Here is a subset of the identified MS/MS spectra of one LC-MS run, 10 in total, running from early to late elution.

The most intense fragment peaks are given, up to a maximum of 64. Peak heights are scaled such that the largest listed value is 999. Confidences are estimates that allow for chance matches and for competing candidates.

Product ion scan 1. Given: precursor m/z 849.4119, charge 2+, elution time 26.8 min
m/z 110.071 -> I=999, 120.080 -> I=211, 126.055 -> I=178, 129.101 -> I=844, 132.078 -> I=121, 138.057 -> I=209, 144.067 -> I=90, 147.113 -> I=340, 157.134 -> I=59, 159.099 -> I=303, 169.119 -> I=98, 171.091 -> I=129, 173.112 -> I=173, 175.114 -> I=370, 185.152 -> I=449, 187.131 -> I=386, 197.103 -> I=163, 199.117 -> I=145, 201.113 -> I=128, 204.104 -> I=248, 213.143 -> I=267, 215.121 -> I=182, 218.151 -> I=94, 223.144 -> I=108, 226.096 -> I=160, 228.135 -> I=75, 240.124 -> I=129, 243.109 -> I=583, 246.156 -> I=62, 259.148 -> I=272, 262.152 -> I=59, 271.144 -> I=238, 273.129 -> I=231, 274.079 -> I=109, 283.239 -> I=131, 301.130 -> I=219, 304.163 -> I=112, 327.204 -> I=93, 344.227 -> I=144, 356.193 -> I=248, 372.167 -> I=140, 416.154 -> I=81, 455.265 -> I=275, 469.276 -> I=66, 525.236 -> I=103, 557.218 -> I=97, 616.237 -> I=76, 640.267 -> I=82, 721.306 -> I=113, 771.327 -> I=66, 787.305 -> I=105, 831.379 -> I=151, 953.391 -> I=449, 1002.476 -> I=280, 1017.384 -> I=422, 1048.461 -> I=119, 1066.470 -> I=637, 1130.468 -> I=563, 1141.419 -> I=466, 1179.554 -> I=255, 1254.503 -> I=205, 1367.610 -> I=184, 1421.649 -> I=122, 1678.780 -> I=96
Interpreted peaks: 147.113 -> y1; 327.204 -> b3; 455.265 -> b4; 525.236 -> y5; 557.218 -> y10-NH3++; 640.267 -> y6; 787.305 -> y7; 953.391 -> y9-CH4SO; 1017.384 -> y9; 1066.470 -> y10-CH4SO; 1130.468 -> y10; 1179.554 -> y11-CH4SO
Call: VINQILTEM(ox)DGM(ox)SSK (confidence 0.90)
Share of listed intensity explained: 24% | Bond coverage: 8 of 14 | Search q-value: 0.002 | Protein match: Transitional endoplasmic reticulum ATPase (VCP, A0AAD8LVR9) | Residues whose order the peaks leave open: V1-N3, T7-E8, G11-S14

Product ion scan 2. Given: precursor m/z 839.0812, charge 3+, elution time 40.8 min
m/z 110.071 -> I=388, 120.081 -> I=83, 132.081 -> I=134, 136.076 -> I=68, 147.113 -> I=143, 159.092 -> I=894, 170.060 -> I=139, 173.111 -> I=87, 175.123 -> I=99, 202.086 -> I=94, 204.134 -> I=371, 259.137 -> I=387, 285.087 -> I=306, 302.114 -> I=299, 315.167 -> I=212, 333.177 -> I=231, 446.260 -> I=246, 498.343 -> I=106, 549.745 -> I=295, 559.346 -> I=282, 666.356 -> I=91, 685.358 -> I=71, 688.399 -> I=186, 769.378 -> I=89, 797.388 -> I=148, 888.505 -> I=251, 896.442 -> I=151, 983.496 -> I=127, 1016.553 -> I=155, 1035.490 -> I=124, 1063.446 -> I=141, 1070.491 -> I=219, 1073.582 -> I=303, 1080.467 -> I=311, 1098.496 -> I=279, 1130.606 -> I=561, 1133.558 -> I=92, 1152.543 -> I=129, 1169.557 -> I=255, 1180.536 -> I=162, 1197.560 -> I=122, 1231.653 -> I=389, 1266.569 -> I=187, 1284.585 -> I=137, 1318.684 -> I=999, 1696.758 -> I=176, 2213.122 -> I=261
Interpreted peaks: 110.071 -> imm H; 147.113 -> y1; 159.092 -> imm W; 204.134 -> y2; 302.114 -> b2; 315.167 -> y3-H2O; 333.177 -> y3; 446.260 -> y4; 549.745 -> b9++; 559.346 -> y5; 888.505 -> y8; 1016.553 -> y10; 1035.490 -> b20++; 1073.582 -> y11; 1080.467 -> b9-H2O; 1130.606 -> y12; 1169.557 -> a10; 1180.536 -> b10-NH3; 1197.560 -> b10; 1231.653 -> y13; 1266.569 -> b11-H2O; 1284.585 -> b11; 1318.684 -> y14; 1696.758 -> b17-H2O
Call: WDTEDKVSHVSTGGGASLELLEGK (confidence 0.99)
Share of listed intensity explained: 68% | Bond coverage: 13 of 23 | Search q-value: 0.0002 | Residues whose order the peaks leave open: W1-D2, T3-H9, G15-A16, S17-E19

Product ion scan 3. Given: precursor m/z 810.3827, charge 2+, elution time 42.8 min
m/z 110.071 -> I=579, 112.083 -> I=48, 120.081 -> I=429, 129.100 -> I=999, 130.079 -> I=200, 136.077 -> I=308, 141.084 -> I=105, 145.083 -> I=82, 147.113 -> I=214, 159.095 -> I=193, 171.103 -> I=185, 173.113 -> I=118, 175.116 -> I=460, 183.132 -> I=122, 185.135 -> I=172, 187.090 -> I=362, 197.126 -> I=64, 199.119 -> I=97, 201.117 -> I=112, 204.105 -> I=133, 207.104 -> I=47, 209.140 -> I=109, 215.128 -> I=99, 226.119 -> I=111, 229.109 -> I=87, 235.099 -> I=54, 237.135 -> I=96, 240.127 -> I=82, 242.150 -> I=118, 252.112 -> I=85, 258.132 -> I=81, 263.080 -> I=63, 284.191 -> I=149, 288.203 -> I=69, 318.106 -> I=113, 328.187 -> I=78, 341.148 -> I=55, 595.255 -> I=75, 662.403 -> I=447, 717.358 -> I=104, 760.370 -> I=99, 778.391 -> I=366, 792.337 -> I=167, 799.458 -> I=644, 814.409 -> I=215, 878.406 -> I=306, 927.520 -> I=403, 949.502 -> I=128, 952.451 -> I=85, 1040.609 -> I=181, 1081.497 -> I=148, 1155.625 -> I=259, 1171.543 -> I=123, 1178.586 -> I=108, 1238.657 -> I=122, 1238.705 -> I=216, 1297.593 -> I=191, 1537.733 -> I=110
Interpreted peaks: 110.071 -> imm H; 120.081 -> imm F; 175.116 -> y1; 288.203 -> y2; 318.106 -> b3; 662.403 -> y6; 717.358 -> y12++; 778.391 -> prec-CH4SO++; 799.458 -> y7; 927.520 -> y8; 1040.609 -> y9; 1155.625 -> y10; 1238.657 -> y11-CH4SO
Call: GEMM(ox)DLQHGGLFLR (confidence 0.90); else GEM(ox)MDLQHGGLFLR (confidence 0.05)
Share of listed intensity explained: 38% | Bond coverage: 9 of 13 | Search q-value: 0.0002 | Residues whose order the peaks leave open: G1-E2, G9-F12

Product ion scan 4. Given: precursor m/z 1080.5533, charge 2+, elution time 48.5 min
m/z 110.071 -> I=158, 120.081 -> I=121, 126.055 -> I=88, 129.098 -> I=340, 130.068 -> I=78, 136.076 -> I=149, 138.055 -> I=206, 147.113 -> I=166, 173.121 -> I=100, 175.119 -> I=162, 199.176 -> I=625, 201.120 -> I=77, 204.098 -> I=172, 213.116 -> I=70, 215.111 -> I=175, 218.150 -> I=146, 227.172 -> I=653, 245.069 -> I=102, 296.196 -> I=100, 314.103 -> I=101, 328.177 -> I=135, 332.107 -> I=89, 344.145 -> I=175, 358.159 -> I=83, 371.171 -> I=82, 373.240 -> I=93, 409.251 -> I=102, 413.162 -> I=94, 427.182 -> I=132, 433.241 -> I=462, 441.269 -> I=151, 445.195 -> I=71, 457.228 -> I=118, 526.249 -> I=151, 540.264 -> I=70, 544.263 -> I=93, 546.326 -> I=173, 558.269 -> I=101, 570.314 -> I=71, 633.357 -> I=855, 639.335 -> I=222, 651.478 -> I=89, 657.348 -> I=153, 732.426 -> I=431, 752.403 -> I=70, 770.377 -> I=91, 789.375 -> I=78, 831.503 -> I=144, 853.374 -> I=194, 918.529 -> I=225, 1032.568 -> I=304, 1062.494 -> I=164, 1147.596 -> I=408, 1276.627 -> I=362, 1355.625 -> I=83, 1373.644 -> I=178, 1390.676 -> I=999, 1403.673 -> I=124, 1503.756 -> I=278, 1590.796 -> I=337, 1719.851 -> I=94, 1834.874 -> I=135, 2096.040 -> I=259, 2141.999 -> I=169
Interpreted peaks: 147.113 -> y1; 201.120 -> y2-NH3; 218.150 -> y2; 227.172 -> b2; 332.107 -> int DES; 344.145 -> int VDE; 433.241 -> y4; 441.269 -> b4; 445.195 -> int DESI; 457.228 -> int IVDE; 546.326 -> y5; 570.314 -> b5; 633.357 -> y6; 639.335 -> b6-H2O; 657.348 -> b6; 732.426 -> y7; 831.503 -> y8; 918.529 -> y9; 1032.568 -> y10; 1147.596 -> y11; 1276.627 -> y12; 1373.644 -> y13-NH3; 1390.676 -> y13; 1503.756 -> y14; 1590.796 -> y15; 1719.851 -> y16; 1834.874 -> y17
Call: LIVDESINEDNSVVSLSQAK (confidence 0.99)
Share of listed intensity explained: 59% | Bond coverage: 17 of 19 | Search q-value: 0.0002 | Protein match: Transitional endoplasmic reticulum ATPase (VCP, A0AAD8LVR9) | Residues whose order the peaks leave open: S17-Q18

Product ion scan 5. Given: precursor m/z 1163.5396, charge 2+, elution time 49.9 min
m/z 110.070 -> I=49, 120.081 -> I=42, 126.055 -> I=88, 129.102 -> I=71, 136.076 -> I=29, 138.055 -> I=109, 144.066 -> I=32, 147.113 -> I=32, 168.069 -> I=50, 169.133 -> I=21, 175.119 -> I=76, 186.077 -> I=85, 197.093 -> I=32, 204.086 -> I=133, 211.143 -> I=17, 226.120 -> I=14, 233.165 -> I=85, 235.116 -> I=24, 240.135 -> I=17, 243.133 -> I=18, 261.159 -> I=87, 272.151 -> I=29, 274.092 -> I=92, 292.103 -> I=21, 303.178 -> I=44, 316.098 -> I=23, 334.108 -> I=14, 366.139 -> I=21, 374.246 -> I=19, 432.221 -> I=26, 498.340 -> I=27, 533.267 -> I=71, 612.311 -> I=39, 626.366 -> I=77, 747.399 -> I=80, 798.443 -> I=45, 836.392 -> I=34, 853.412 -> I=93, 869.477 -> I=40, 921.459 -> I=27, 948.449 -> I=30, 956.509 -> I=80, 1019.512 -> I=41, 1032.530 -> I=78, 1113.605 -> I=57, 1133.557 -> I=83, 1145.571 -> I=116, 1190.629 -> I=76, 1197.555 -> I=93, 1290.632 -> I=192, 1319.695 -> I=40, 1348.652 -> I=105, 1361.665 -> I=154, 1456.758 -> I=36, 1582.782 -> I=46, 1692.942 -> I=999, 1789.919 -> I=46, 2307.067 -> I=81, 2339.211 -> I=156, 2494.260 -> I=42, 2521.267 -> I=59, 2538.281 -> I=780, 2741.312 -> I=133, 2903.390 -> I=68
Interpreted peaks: 120.081 -> imm F; 175.119 -> y1; 233.165 -> a2; 261.159 -> b2; 303.178 -> y2; 374.246 -> b3; 432.221 -> y3; 533.267 -> y4; 747.399 -> y6; 836.392 -> b7; 1032.530 -> y9; 1290.632 -> y12; 1361.665 -> y13
Call: FIIEGM(ox)EEAGSNGLDTLTEQR (confidence 0.99)
Share of listed intensity explained: 18% | Bond coverage: 11 of 20 | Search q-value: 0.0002 | Residues whose order the peaks leave open: F1-I2, E4-E7, G10-N12, G13-D15, T16-L17

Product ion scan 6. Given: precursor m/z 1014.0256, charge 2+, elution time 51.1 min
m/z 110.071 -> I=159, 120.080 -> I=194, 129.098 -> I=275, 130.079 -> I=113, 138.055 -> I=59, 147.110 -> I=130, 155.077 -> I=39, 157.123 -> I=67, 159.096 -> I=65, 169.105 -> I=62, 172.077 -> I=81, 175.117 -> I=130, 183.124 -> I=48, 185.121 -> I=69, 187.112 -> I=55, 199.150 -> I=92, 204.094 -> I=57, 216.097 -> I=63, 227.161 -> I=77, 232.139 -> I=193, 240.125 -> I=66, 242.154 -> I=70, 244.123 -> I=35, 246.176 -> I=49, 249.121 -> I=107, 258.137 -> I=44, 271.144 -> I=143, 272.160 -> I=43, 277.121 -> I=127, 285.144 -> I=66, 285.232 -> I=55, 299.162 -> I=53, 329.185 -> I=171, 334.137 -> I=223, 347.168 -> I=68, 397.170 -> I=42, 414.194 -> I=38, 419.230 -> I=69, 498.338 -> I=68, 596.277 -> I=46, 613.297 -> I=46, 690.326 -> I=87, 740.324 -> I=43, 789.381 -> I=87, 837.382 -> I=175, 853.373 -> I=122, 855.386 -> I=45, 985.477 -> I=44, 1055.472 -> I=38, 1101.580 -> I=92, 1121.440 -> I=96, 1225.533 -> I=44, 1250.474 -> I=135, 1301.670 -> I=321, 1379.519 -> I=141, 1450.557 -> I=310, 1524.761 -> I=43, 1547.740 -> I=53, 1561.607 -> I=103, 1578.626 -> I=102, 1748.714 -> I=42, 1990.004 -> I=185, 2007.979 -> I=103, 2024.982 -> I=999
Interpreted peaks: 147.110 -> y1; 246.176 -> y2; 397.170 -> b4-NH3; 414.194 -> b4; 596.277 -> b6-NH3; 613.297 -> b6; 1101.580 -> y10; 1301.670 -> y12; 1524.761 -> y14-H2O
Call: GNLEAQIAEAEERGELAVK (confidence 0.90)
Share of listed intensity explained: 11% | Bond coverage: 6 of 18 | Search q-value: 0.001 | Residues whose order the peaks leave open: G1-E4, A5-Q6, A8-E9, A10-A17

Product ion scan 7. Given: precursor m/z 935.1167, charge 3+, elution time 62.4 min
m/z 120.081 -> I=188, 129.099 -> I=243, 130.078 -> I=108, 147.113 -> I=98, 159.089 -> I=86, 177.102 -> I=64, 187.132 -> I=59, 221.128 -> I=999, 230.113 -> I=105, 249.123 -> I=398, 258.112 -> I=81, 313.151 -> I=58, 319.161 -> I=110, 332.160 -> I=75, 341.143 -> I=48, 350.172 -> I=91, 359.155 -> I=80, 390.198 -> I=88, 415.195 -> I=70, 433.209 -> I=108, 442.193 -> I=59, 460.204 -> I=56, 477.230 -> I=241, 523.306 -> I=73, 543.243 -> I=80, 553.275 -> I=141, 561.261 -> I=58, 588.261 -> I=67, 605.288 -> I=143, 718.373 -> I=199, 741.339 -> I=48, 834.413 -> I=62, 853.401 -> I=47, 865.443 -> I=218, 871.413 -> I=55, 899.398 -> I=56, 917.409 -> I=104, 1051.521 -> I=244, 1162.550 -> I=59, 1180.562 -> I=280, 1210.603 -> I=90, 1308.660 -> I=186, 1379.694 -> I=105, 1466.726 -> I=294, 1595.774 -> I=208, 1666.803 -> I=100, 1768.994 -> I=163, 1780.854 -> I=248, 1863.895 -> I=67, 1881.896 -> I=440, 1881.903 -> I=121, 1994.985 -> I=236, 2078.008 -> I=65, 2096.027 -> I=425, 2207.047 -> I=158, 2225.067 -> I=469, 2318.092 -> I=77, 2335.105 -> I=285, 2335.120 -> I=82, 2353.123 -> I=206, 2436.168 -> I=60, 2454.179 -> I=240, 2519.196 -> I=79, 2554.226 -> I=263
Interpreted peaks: 120.081 -> imm F; 147.113 -> y1; 221.128 -> a2; 230.113 -> y5-H2O++; 249.123 -> b2; 319.161 -> y3; 332.160 -> b3-H2O; 341.143 -> int TQE-H2O; 350.172 -> b3; 359.155 -> int TQE; 390.198 -> y4; 433.209 -> b4-H2O; 460.204 -> y5-NH3; 477.230 -> y5; 561.261 -> b5-H2O; 588.261 -> y6-NH3; 605.288 -> y6; 718.373 -> y7; 865.443 -> y8; 1051.521 -> y9; 1162.550 -> y10-H2O; 1180.562 -> y10; 1308.660 -> y11; 1379.694 -> y12; 1466.726 -> y13; 1595.774 -> y14; 1666.803 -> y15; 1780.854 -> y16; 1863.895 -> y17-H2O; 1881.896 -> y17; 1994.985 -> y18; 2078.008 -> y19-H2O; 2096.027 -> y19; 2207.047 -> y20-H2O; 2225.067 -> y20; 2335.120 -> y21-H2O; 2353.123 -> y21; 2436.168 -> y22-H2O; 2454.179 -> y22
Call: TFTTQETITNAESAKEWFLQSAGDK (confidence 0.99)
Share of listed intensity explained: 75% | Bond coverage: 22 of 24 | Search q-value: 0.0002 | Residues whose order the peaks leave open: T1-F2, G23-D24

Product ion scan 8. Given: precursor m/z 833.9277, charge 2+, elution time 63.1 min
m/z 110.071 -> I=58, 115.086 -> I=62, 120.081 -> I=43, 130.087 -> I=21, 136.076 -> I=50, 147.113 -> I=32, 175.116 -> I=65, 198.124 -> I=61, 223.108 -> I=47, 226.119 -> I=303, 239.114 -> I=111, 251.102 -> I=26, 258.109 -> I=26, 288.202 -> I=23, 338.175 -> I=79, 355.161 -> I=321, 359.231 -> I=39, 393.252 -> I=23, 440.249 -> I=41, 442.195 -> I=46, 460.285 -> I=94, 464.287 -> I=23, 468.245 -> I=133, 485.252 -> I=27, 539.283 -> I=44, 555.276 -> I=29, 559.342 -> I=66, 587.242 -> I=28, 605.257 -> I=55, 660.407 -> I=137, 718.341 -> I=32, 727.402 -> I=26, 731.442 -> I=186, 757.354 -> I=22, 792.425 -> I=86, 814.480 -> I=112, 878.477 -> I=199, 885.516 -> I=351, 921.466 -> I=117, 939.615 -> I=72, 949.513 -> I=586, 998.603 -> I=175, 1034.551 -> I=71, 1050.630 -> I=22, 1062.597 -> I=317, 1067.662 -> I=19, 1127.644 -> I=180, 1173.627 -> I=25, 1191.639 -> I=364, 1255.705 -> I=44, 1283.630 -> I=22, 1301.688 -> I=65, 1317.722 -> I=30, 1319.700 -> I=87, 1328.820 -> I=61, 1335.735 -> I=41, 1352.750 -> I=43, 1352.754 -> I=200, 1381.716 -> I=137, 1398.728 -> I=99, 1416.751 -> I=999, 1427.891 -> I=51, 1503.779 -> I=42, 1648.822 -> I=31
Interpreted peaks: 136.076 -> imm Y; 198.124 -> int PQ-CO; 223.108 -> a2; 226.119 -> int PQ; 251.102 -> b2; 258.109 -> int QE; 288.202 -> y2; 355.161 -> int PQE; 442.195 -> int SPQE; 460.285 -> y4; 468.245 -> int PQEI; 539.283 -> int PQEIA; 587.242 -> b5-H2O; 605.257 -> b5; 660.407 -> y6; 718.341 -> b6; 731.442 -> y7; 814.480 -> y8-CH4SO; 878.477 -> y8; 885.516 -> y9-CH4SO; 949.513 -> y9; 998.603 -> y10-CH4SO; 1062.597 -> y10; 1127.644 -> y11-CH4SO; 1173.627 -> y11-H2O; 1191.639 -> y11; 1255.705 -> y12-CH4SO; 1301.688 -> y12-H2O; 1319.700 -> y12; 1352.754 -> y13-CH4SO; 1398.728 -> y13-H2O; 1416.751 -> y13; 1503.779 -> y14
Call: YSPQEIAM(ox)ATVTALR (confidence 0.99)
Share of listed intensity explained: 78% | Bond coverage: 11 of 14 | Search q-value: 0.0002 | Residues whose order the peaks leave open: T10-V11, T12-A13, L14-R15

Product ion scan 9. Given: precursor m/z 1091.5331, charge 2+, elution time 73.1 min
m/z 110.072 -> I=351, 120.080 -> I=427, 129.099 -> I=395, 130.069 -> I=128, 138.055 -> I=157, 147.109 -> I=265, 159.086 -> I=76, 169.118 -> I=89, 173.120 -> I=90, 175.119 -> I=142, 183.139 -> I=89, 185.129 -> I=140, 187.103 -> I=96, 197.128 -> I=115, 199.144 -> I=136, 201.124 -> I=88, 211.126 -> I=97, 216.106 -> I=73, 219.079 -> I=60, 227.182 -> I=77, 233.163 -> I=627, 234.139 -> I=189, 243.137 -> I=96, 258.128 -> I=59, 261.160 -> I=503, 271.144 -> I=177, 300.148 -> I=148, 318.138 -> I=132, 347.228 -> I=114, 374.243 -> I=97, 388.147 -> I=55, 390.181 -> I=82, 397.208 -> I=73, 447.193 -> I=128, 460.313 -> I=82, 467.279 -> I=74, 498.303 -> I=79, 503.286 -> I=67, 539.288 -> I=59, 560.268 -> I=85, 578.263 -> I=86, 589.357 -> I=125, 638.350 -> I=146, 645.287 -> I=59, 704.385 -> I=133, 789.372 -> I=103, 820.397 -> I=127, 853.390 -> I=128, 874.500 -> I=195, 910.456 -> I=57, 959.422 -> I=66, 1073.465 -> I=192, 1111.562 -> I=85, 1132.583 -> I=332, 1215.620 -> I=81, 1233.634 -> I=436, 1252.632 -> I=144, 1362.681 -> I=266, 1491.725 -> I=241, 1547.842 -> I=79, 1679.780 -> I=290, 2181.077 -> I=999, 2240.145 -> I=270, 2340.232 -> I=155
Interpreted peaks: 120.080 -> imm F; 233.163 -> a2; 261.160 -> b2; 347.228 -> y3; 374.243 -> b3; 460.313 -> y4; 503.286 -> b4; 589.357 -> y5; 704.385 -> y6; 820.397 -> b7; 874.500 -> y8; 1132.583 -> y11; 1215.620 -> y12-H2O; 1233.634 -> y12; 1362.681 -> y13; 1491.725 -> y14; 1679.780 -> y16
Call: FIIEGMEETGSNGLDELISK (confidence 0.99)
Share of listed intensity explained: 38% | Bond coverage: 12 of 19 | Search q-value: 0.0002 | Residues whose order the peaks leave open: F1-I2, G5-M6, G10-N12, G13-L14, I18-K20

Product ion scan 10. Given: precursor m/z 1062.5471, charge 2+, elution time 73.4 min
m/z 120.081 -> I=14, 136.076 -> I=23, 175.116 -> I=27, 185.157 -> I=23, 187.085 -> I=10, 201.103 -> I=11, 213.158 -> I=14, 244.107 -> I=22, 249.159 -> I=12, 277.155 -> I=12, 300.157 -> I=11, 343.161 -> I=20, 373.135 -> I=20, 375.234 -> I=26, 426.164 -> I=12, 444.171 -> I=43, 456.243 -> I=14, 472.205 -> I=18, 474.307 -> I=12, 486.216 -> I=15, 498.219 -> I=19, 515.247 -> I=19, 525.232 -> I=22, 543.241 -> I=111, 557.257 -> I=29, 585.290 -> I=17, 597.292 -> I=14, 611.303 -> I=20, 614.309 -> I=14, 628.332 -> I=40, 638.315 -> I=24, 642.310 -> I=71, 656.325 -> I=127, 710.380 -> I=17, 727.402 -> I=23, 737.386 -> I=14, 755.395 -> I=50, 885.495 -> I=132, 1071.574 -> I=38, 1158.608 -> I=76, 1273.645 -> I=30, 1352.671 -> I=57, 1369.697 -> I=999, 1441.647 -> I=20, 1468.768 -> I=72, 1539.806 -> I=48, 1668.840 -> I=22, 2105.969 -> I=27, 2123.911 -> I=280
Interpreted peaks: 175.116 -> y1; 213.158 -> b2; 300.157 -> int EAV; 343.161 -> int VGGE; 373.135 -> int GGEE; 375.234 -> y3; 456.243 -> b5; 474.307 -> y4; 585.290 -> b6; 628.332 -> a7; 638.315 -> b7-H2O; 656.325 -> b7; 727.402 -> a8; 737.386 -> b8-H2O; 755.395 -> b8; 885.495 -> y7; 1071.574 -> y8; 1158.608 -> y9; 1352.671 -> y11-NH3; 1369.697 -> y11; 1468.768 -> y12; 1539.806 -> y13; 1668.840 -> y14
Call: IVGGEEAVPNSWPWQVSLR (confidence 0.99)
Share of listed intensity explained: 67% | Bond coverage: 11 of 18 | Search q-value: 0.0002 | Residues whose order the peaks leave open: I1-V2, G3-E5, P9-N10, P13-Q15, S17-L18

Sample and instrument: The analysed material came from Acipenser baerii. Experimental condition: material: seminal plasma; treatment: LH-RH injection. Protease: trypsin. Mass spectrometer used: Orbitrap Exploris 480.